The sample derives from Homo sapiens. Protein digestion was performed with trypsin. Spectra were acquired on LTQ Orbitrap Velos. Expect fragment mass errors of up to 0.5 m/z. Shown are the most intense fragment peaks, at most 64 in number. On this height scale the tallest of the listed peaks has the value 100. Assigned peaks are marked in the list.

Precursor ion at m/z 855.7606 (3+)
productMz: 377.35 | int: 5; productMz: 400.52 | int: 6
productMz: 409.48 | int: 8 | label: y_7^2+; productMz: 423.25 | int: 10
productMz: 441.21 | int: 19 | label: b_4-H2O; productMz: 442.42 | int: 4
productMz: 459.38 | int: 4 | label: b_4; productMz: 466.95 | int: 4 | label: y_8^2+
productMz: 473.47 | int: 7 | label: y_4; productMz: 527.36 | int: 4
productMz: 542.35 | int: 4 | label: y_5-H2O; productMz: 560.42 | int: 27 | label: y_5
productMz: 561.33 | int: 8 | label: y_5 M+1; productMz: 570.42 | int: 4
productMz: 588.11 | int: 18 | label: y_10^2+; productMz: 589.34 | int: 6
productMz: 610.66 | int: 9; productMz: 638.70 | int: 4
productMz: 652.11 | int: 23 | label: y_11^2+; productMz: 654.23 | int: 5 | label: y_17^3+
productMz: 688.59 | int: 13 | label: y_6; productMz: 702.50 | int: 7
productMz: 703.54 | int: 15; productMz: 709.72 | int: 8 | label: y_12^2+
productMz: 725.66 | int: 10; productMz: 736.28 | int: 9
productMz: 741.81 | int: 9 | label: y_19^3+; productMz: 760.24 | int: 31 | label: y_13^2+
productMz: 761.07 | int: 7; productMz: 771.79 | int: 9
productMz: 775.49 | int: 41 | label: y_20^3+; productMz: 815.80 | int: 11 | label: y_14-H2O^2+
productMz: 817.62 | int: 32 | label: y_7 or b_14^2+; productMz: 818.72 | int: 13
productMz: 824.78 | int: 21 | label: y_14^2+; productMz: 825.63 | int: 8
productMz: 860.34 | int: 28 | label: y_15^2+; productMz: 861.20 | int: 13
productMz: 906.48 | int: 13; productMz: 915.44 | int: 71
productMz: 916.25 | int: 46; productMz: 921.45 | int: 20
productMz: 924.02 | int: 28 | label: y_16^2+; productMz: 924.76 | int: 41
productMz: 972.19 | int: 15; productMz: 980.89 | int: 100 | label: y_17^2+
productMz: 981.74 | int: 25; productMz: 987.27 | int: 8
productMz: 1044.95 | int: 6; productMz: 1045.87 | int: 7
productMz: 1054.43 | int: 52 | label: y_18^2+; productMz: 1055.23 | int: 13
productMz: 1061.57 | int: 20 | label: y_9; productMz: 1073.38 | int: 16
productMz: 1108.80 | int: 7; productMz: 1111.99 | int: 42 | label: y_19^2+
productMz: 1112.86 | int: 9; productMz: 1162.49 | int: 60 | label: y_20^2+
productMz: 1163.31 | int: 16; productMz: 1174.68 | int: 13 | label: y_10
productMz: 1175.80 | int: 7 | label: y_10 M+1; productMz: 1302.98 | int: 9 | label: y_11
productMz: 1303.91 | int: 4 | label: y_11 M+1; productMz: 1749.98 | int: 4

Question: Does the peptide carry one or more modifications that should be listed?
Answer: No, none.

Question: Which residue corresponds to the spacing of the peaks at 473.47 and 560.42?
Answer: Observed 86.95, residue mass 87.03, matched to serine (S).

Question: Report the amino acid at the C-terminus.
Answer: R, arginine.

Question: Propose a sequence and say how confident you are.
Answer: ELTDFLQAETDKLEDEKSGLQR
Conf.: 0.99
Could also be: none found

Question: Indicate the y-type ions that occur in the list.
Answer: y4, y5, y6, y7, y8, y9, y10, y11, y12, y13, y14, y15, y16, y17, y18, y19 and y20.